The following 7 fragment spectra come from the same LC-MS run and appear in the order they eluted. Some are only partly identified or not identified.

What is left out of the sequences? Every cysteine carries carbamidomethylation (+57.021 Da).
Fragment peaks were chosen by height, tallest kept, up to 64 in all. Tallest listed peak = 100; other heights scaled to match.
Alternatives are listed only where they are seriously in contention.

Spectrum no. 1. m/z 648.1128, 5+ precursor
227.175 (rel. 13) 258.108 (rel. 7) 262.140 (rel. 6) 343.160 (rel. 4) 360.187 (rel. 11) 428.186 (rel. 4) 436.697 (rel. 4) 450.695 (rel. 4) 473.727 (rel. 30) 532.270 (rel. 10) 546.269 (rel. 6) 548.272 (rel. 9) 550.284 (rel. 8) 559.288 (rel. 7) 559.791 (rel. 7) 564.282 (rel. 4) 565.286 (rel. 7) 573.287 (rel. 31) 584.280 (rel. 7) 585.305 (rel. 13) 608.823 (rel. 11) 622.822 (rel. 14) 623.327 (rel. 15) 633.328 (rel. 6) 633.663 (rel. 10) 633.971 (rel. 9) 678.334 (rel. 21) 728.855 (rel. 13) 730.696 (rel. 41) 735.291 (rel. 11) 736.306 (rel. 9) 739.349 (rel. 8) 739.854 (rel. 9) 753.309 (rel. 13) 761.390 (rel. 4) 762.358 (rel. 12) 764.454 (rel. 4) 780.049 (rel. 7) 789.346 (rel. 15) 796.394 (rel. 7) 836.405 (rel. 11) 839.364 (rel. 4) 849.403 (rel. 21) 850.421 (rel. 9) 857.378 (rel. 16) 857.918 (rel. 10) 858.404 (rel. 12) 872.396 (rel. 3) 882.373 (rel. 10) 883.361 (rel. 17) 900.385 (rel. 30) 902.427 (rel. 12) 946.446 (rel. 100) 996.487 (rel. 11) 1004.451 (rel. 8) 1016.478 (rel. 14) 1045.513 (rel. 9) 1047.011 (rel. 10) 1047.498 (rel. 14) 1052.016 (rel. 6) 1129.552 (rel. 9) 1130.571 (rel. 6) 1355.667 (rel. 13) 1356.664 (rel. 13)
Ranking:
1) [Carbamyl]-EKHGEEFFPTSNSLLHGTHVPSTEEIDR (fairly high)
Marked peaks: 227.18: internal-LL; 450.70: b7 2+; 473.73: y8 2+; 532.27: y4; 730.70: y20 3+; 735.29: b6-H2O; 739.35: y13 2+; 739.85: y13 2+ isotope; 753.31: b6; 762.36: y6; 849.40: y7; 882.37: b7-H2O; 883.36: b7-NH3; 900.39: b7; 902.43: b24 3+; 946.45: y8; 996.49: y18 2+; 1045.51: y9; 1047.01: y19 2+

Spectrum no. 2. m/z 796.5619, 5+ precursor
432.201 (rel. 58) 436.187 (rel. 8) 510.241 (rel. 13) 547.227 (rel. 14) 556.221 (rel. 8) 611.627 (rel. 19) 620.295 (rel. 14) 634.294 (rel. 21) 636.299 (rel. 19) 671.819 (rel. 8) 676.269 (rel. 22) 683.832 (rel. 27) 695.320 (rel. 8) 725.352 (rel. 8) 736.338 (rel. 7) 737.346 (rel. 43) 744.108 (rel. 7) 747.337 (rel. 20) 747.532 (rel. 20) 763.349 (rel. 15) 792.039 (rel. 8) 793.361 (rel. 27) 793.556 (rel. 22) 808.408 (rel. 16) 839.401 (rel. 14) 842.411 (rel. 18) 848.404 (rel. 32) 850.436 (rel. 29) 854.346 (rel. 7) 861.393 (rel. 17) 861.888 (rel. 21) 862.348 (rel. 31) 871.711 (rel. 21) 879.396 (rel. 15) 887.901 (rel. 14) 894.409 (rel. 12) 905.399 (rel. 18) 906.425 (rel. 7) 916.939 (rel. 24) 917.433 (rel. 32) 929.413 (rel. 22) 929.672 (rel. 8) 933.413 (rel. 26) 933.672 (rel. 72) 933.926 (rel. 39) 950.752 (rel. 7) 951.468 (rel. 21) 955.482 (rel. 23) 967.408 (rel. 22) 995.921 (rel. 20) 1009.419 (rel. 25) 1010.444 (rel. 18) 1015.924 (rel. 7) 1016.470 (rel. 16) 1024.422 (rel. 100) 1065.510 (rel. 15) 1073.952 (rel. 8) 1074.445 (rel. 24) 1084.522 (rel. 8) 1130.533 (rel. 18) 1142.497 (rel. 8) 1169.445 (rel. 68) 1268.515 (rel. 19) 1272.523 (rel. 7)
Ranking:
1) TFGTMHELVNHVTVEHVGGPEQSSHVCFWEDCPR (high)
Marked peaks: 432.20: y3; 547.23: y4; 611.63: b16 3+; 634.29: b11 2+; 676.27: y5; 683.83: b12 2+; 725.35: b13-H2O 2+; 839.40: b15-H2O 2+; 848.40: b15 2+; 854.35: y13 2+; 862.35: y6; 871.71: y22 3+; 916.94: b16 2+; 917.43: b16 2+ isotope; 967.41: y15 2+; 995.92: y16 2+; 1009.42: y7; 1016.47: b9; 1024.42: y17 2+; 1073.95: y18 2+; 1130.53: b10; 1142.50: y19 2+; 1169.45: y8; 1268.52: y9

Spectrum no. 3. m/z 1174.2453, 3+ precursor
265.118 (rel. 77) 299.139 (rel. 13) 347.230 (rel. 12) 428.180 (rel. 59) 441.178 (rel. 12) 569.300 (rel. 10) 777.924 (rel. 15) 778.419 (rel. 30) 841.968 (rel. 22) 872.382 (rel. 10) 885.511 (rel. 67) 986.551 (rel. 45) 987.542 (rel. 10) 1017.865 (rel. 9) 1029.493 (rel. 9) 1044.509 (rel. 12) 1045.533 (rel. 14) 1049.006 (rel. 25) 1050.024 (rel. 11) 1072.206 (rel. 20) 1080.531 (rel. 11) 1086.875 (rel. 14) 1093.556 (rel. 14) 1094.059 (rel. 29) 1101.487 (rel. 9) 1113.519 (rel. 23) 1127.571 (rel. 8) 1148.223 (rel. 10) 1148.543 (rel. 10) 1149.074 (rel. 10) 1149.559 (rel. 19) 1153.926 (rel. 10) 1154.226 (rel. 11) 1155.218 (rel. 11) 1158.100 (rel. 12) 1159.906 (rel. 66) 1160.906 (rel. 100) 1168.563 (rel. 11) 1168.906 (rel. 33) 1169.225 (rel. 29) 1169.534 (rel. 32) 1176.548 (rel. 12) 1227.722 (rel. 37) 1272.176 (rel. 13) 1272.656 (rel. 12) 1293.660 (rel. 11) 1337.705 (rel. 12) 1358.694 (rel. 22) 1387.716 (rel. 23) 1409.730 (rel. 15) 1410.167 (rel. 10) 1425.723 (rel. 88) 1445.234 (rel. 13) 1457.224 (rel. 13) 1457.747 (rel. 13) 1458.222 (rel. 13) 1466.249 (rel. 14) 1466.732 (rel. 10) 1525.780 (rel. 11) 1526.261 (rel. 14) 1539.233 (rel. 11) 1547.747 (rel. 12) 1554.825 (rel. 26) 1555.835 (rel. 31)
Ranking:
1) [Carbamyl]-TYYYNTETKQSTWEKPDDLKTPAEQLLSK (low)
2) TYYYNTETK[Carbamyl]QSTWEKPDDLKTPAEQLLSK (very low)
Marked peaks (best match): 347.23: y3; 441.18: internal-YYN; 777.92: y14 2+; 841.97: y15 2+; 885.51: y8; 986.55: y9; 1093.56: y19 2+; 1094.06: y19 2+ isotope; 1149.07: y20-NH3 2+; 1168.56: parent-NH3 3+; 1168.91: parent-NH3 3+ isotope; 1227.72: y11; 1272.18: y22 2+; 1525.78: y26 2+; 1554.83: y14; 1555.84: y14 isotope

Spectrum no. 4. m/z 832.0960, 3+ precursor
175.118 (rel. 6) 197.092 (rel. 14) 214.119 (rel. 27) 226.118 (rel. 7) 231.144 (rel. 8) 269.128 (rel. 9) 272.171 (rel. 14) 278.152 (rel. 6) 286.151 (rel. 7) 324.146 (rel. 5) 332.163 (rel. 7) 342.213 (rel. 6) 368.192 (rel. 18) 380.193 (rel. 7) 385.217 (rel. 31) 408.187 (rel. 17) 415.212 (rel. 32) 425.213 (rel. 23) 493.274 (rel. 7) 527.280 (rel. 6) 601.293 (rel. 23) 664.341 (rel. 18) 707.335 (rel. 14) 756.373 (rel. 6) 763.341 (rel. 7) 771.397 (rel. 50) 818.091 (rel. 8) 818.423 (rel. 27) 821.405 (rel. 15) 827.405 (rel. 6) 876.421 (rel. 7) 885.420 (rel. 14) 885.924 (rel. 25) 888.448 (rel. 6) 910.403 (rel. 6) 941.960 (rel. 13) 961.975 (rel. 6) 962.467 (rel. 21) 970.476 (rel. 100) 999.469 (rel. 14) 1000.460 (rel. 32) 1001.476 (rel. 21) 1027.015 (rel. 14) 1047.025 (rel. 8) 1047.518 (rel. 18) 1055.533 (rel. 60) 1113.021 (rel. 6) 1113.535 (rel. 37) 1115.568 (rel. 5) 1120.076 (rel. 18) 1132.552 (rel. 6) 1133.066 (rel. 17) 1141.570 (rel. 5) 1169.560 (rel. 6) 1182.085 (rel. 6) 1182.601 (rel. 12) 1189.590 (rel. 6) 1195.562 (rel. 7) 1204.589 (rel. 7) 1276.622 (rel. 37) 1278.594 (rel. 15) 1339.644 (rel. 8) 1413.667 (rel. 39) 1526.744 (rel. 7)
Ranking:
1) [Carbamyl]-VNKGIGIENIHYLNDGLWHMK (low)
2) VNK[Carbamyl]GIGIENIHYLNDGLWHMK (very low)
Marked peaks (best match): 278.15: y2; 324.15: internal-WH; 368.19: b3-NH3; 385.22: b3; 415.21: y3; 425.21: b4-NH3; 601.29: y4; 707.34: y11 2+; 771.40: y6; 876.42: y14-H2O 2+; 885.42: y14 2+; 885.92: y14 2+ isotope; 941.96: y15 2+; 961.98: y16-NH3 2+; 970.48: y16 2+; 1000.46: y8; 1027.02: y17 2+; 1047.03: y18-NH3 2+; 1047.52: y18-NH3 2+ isotope; 1055.53: y18 2+; 1113.54: y9; 1276.62: y10; 1413.67: y11; 1526.74: y12

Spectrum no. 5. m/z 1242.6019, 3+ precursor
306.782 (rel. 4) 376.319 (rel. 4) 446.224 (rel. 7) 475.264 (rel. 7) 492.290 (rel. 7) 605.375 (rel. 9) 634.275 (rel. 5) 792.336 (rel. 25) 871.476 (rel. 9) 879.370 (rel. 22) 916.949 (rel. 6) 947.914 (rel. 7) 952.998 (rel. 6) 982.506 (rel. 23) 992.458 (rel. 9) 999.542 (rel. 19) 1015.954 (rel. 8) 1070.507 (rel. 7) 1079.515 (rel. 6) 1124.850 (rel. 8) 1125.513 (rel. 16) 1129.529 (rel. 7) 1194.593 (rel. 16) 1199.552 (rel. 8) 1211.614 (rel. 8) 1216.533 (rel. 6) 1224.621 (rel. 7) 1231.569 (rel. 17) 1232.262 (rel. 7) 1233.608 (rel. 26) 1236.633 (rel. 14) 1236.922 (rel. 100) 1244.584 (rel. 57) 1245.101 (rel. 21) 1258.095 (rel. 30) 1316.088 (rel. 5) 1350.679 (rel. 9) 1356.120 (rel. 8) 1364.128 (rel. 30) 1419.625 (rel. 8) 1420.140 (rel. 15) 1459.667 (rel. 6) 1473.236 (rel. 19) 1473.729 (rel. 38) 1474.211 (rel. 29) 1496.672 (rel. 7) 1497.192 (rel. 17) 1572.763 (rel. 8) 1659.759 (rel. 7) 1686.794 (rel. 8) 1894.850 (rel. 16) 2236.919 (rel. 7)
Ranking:
1) QLIHIEHQPN[Deamidated]GGASVIHAYSNELSHLSPMEMER (fairly high)
Marked peaks: 475.26: b4-NH3; 492.29: b4; 605.38: b5; 792.34: y6; 871.48: b7; 879.37: y7; 982.51: b8-NH3; 992.46: y8; 999.54: b8; 1015.95: y17 2+; 1129.53: y9; 1194.59: b10-NH3; 1211.61: b10; 1216.53: y10; 1236.92: parent-NH3 3+; 1258.10: y23 2+; 1364.13: y25 2+; 1419.63: y26-NH3 2+; 1496.67: y27 2+; 1572.76: b29-H2O 2+; 1659.76: y14

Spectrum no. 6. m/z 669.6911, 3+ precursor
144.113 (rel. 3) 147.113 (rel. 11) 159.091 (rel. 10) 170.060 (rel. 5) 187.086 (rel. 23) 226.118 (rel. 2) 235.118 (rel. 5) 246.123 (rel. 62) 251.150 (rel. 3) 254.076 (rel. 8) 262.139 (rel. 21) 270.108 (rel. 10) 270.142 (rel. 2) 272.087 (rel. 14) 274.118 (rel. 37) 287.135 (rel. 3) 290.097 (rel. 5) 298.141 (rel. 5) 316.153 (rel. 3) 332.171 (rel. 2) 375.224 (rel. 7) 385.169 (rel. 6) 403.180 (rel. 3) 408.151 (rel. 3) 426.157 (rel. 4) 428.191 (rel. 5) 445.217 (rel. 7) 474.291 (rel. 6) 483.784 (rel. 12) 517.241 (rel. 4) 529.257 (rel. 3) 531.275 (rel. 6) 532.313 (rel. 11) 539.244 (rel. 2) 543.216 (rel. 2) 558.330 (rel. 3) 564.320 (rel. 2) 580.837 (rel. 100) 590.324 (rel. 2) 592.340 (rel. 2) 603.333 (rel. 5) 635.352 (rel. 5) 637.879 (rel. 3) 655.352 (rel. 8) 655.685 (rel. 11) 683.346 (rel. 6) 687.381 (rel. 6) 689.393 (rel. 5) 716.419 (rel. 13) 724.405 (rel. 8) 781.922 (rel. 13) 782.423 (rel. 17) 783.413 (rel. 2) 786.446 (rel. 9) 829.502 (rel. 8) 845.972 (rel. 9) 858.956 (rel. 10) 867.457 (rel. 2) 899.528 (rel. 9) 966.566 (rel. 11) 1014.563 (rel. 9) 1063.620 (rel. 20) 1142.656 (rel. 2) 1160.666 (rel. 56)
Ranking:
1) [Carbamyl]-SWKDSSLPPHILEVIDK (high)
Marked peaks: 147.11: y1; 159.09: Imm-W; 235.12: internal-PH; 251.15: internal-HI; 262.14: y2; 272.09: internal-DSS-H2O; 290.10: internal-DSS; 332.17: internal-PPH; 375.22: y3; 403.18: internal-DSSL; 428.19: b3-NH3; 445.22: b3; 474.29: y4; 483.78: y8 2+; 517.24: internal-WKDS; 532.31: y9 2+; 543.22: b4-NH3; 564.32: y15 3+; 580.84: y10 2+; 603.33: y5; 687.38: internal-PPHILE; 689.39: internal-PHILEV; 716.42: y6; 724.41: y13 2+; 781.92: y14 2+; 782.42: y14 2+ isotope; 829.50: y7; 845.97: y15 2+; 966.57: y8; 1063.62: y9; 1142.66: y10-H2O; 1160.67: y10

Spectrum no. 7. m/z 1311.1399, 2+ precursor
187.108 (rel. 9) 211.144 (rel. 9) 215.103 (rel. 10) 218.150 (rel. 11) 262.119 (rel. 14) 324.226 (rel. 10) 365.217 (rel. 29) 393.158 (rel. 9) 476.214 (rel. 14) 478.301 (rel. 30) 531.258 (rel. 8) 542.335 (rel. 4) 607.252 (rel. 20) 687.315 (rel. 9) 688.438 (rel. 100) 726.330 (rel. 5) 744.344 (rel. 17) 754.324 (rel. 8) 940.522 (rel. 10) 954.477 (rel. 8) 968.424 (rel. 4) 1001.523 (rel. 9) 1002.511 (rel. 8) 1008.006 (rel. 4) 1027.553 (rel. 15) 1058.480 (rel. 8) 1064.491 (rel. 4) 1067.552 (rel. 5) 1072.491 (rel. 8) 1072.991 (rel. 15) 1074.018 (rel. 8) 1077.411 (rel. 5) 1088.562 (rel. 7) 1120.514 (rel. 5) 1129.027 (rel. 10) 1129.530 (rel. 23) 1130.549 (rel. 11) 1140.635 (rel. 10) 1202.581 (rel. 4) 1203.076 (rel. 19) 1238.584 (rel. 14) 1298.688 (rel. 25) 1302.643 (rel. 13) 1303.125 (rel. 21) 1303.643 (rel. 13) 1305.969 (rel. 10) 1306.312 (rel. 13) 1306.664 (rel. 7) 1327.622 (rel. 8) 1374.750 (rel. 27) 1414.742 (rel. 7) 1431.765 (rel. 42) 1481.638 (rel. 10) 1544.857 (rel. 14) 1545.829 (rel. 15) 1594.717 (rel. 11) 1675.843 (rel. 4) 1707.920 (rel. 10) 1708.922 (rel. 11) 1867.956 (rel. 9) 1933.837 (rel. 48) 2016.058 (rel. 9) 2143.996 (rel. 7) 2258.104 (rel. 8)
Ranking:
1) DVFNMFCYLGPHLSHDPILFAK (high)
Marked peaks: 187.11: a2; 211.14: internal-PI; 215.10: b2; 218.15: y2; 262.12: internal-FN; 324.23: internal-PIL; 365.22: y3; 393.16: internal-FNM; 476.21: b4; 478.30: y4; 542.34: internal-PILFA; 607.25: b5; 687.32: internal-PHLSHD; 688.44: y6; 726.33: a6; 754.32: b6; 940.52: y8; 1008.01: y17 2+; 1027.55: y9; 1072.49: b18 2+; 1072.99: b18 2+ isotope; 1077.41: b8; 1120.51: b19-NH3 2+; 1129.03: b19 2+; 1129.53: b19 2+ isotope; 1130.55: y19 2+; 1140.64: y10; 1202.58: b20 2+; 1374.75: y12; 1414.74: y13-NH3; 1431.77: y13; 1481.64: b12; 1544.86: y14; 1594.72: b13; 1707.92: y15; 1708.92: y15 isotope; 1867.96: y16; 1933.84: b16; 2144.00: b18

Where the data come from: Taxon: Homo sapiens. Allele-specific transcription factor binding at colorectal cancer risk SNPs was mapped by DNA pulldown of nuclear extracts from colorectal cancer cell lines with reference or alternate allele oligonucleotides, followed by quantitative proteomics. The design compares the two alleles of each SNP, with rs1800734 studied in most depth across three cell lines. Nuclear extracts pulled down with allele-specific DNA baits, dimethyl labelled or label-free, digested; nanoLC-MS/MS on Q Exactive. Nuclear proteome by FASP and strong anion exchange fractionation, 4 h gradient. Recorded for this sample: strain: LoVo. The proteins underwent trypsin digestion. Which fragmentation method? HCD.